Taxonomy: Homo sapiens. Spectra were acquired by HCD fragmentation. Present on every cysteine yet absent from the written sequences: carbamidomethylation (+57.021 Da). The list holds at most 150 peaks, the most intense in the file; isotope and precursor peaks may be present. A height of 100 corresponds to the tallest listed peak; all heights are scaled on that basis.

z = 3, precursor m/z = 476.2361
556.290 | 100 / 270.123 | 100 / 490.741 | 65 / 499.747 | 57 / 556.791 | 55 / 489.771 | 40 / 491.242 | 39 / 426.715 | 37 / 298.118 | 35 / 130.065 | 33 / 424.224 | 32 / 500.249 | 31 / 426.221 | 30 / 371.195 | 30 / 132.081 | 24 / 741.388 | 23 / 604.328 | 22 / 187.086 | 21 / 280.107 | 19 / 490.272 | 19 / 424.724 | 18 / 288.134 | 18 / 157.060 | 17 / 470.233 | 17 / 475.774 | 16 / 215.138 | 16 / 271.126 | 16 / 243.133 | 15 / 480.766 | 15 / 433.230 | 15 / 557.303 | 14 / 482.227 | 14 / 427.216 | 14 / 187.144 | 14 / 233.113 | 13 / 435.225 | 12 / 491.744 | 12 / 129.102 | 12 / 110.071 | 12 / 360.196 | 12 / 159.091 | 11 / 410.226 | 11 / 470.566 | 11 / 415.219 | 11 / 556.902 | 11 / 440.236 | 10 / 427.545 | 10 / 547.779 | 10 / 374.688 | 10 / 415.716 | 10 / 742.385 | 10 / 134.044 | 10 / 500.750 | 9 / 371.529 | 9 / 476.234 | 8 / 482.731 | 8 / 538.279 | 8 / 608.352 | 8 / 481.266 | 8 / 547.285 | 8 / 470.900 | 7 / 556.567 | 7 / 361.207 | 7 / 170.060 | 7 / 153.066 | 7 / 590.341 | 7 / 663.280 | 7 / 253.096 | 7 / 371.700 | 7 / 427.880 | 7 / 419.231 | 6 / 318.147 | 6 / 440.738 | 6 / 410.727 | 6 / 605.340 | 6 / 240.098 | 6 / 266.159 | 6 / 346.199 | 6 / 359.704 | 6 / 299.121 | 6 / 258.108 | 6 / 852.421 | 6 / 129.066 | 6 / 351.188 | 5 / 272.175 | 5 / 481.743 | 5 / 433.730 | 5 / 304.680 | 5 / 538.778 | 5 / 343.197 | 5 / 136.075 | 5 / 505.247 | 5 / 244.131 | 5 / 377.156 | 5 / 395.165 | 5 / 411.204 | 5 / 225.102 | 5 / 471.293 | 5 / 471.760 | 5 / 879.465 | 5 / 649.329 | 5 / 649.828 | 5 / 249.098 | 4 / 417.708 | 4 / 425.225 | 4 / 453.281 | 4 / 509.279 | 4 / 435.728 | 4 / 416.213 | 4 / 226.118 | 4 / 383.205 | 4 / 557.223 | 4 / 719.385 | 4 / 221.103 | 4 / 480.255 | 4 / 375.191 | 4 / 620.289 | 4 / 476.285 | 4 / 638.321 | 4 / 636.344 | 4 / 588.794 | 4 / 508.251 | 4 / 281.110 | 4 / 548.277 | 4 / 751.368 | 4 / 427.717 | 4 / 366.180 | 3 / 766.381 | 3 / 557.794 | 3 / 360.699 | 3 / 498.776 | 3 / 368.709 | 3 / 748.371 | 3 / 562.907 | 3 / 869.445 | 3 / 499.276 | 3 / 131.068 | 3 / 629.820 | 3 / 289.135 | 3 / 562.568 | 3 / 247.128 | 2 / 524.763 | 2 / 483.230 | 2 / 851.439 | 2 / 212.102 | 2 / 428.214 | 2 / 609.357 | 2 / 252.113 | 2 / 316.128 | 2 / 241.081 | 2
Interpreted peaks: 134.04 -> y1; 233.11 -> y2; 361.21 -> y3; 604.33 -> y5; 741.39 -> y6; 371.20 -> y6 2+; 869.45 -> y7; 435.23 -> y7 2+; 499.75 -> y8 2+; 556.29 -> y9 2+; 649.33 -> y10 2+; 316.13 -> b2; 343.20 -> y3-H2O; 851.44 -> y7-H2O; 852.42 -> y7-NH3; 426.22 -> y7-H2O 2+; 426.72 -> y7-NH3 2+; 490.74 -> y8-H2O 2+; 547.29 -> y9-H2O 2+; 547.78 -> y9-NH3 2+; 298.12 -> b2-H2O; 411.20 -> b3-H2O; 588.79 -> b9-H2O 2+; 638.32 -> b10-H2O 2+; 288.13 -> a2; 470.23 -> prec-H2O 3+; 476.23 -> prec 3+; 215.14 -> internal LE-CO; 240.10 -> internal EQ-H2O; 243.13 -> internal LE; 244.13 -> internal KD; 258.11 -> internal EQ; 266.16 -> internal HK; 377.16 -> internal EQH-H2O; 395.17 -> internal EQH; 471.29 -> internal KDKV; 508.25 -> internal LEQH; 509.28 -> internal HKDK; 110.07 -> imm H; 159.09 -> imm W; 289.14 -> a2 M+1; 299.12 -> b2-H2O M+1; 371.70 -> y6 2+ M+1; 427.22 -> y7-NH3 2+ M+1; 427.72 -> y7-NH3 2+ M+2; 428.21 -> y7-NH3 2+ M+3; 435.73 -> y7 2+ M+1; 470.57 -> prec-H2O 3+ M+1; 470.90 -> prec-H2O 3+ M+2; 491.24 -> y8-H2O 2+ M+1; 491.74 -> y8-H2O 2+ M+2; 500.25 -> y8 2+ M+1; 500.75 -> y8 2+ M+2; 548.28 -> y9-NH3 2+ M+1; 556.79 -> y9 2+ M+1; 649.83 -> y10 2+ M+1; 742.39 -> y6 M+1
Hits:
- EWLEQHKDKVD [99%]
Error: -1.7 ppm | Intensity explained: 51% | Bonds covered: 9 of 10 | Protein: ADP-ribose glycohydrolase MACROD1 (MACROD1, Q9BQ69) | Species: Homo sapiens | Order not fixed by the main ion series: K7-D8